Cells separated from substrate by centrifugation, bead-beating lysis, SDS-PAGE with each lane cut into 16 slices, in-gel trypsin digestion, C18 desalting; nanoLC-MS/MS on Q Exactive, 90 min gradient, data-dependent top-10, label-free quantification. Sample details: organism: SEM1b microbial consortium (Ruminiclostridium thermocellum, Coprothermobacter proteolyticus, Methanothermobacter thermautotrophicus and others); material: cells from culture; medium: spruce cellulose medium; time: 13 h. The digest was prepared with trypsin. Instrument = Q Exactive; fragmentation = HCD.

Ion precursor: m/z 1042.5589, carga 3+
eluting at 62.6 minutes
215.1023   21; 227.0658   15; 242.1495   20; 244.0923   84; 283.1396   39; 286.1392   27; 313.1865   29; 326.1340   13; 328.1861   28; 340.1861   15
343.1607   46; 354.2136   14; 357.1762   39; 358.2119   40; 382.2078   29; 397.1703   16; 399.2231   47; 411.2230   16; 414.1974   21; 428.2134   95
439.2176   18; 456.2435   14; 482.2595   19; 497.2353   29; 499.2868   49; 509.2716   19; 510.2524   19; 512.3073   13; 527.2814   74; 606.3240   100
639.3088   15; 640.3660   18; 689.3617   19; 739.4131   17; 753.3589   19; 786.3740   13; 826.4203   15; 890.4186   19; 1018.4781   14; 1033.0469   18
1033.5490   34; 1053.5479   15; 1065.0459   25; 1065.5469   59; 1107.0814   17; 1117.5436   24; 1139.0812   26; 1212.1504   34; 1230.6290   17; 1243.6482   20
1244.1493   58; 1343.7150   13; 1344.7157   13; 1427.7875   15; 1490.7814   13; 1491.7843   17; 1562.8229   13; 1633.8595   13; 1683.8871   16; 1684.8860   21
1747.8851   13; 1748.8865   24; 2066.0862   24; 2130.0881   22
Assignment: ALQDVLPLFPANVDAAFLIVQHM(+15.99)PGGFTK - 99%
Modifications: oxidation on M23 | Calculated monoisotopic mass: 3124.6420 Da | Matched intensity: 65% | Backbone bonds with an ion: 15 of 28 | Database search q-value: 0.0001 | From protein: Protein-glutamate methylesterase/protein-glutamine glutaminase (cheB, A3DCP8) | Protein positions: 176-204 | Taxon: Acetivibrio thermocellus | Observed mass: 3124.655 Da | Stretches of unproven order: A1-Q3, P7-F9, P10-V13, D14-A16, G25-K29
Fragment matches:
283.1396: PAN internal
286.1392: VDA internal
313.1865: b3
328.1861: DVL internal
343.1607: QDV internal
357.1762: LQD internal
358.2119: PLF internal
382.2078: PANV internal
428.2134: b4
456.2435: LQDV internal
497.2353: PANVD internal
499.2868: a5
509.2716: y5
510.2524: b5-NH3
527.2814: b5
606.3240: y6
640.3660: b6
689.3617: y7-CH4SO
753.3589: y7
826.4203: y8-CH4SO
890.4186: y8
1018.4781: y9
1033.0469: y20-CH4SO²⁺
1033.5490: y20-CH4SO²⁺ 13C
1053.5479: y10-CH4SO
1065.0459: y20²⁺
1065.5469: y20²⁺ 13C
1117.5436: y10
1230.6290: y11
1243.6482: y23²⁺
1343.7150: y12
1344.7157: y12 13C
1490.7814: y13
1491.7843: y13 13C
1683.8871: y16-CH4SO
1684.8860: y16-CH4SO 13C
1747.8851: y16
1748.8865: y16 13C